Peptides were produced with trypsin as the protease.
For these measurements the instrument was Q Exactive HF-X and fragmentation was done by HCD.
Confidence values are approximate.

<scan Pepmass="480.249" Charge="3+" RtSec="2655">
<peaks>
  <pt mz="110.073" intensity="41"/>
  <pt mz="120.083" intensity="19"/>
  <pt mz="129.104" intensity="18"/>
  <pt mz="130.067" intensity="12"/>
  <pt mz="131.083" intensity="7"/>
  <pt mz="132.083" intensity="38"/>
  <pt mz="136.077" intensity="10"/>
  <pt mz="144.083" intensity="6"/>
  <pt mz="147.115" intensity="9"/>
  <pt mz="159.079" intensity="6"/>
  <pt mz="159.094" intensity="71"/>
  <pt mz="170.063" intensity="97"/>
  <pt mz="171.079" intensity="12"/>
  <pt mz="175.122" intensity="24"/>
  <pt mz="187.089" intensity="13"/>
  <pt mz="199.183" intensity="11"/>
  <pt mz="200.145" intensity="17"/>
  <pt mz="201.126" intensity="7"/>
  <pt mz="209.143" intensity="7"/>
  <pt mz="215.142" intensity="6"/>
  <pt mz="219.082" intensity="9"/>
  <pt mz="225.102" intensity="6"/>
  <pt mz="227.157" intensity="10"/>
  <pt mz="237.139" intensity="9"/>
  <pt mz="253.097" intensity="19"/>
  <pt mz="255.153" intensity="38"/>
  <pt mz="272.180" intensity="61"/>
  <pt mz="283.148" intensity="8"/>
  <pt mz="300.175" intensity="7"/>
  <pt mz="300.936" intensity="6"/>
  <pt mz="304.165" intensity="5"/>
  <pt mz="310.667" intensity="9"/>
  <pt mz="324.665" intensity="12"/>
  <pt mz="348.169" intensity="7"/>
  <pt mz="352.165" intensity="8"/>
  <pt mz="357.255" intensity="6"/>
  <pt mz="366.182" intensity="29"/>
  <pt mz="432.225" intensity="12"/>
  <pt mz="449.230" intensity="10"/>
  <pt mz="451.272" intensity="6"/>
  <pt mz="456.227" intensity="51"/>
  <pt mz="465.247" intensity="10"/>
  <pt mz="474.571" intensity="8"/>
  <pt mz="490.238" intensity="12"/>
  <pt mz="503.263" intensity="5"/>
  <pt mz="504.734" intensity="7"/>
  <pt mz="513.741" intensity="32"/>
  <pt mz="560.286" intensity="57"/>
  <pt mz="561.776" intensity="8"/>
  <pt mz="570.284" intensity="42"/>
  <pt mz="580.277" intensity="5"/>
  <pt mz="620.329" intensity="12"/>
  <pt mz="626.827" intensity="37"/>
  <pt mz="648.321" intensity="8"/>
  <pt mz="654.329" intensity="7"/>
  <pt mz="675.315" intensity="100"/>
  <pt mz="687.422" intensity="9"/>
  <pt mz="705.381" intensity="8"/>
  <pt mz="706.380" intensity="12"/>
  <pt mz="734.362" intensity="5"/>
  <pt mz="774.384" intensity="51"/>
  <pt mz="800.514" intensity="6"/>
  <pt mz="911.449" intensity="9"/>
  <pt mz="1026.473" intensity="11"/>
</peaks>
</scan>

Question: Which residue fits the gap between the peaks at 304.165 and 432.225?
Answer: A difference of 128.060 is observed; it matches glutamine (Q), residue mass 128.059.

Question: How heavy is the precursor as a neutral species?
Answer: 1437.725 Da, found by subtracting 1.00728 from the m/z and multiplying the difference by 3.

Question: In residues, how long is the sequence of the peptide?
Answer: It contains 12 residues.

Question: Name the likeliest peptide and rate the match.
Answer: WILDHVDGAQER
How sure: 0.99

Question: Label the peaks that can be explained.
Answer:
110.073 → immonium H
159.094 → immonium W
175.122 → y1
209.143 → int(HV-CO)
225.102 → int(DH-CO)
237.139 → int(HV)
253.097 → int(DH)
272.180 → a2
300.175 → b2
304.165 → y2
352.165 → int(DHV)
366.182 → int(LDH)
432.225 → y3
456.227 → y8²⁺
474.571 → precursor-NH3³⁺
503.263 → y4
504.734 → y9-H2O²⁺
513.741 → y9²⁺
560.286 → y5
561.776 → y10-NH3²⁺
570.284 → y10²⁺
626.827 → y11²⁺
675.315 → y6
774.384 → y7
911.449 → y8
1026.473 → y9

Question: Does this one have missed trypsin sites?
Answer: The peptide contains none.

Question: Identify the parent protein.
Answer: Glycerol kinase (glpK, A0A1D2L4W1, Brochothrix thermosphacta), residues 143 to 154.

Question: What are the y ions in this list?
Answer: y1, y2, y3, y4, y5, y6, y7, y8, y9, y10 and y11.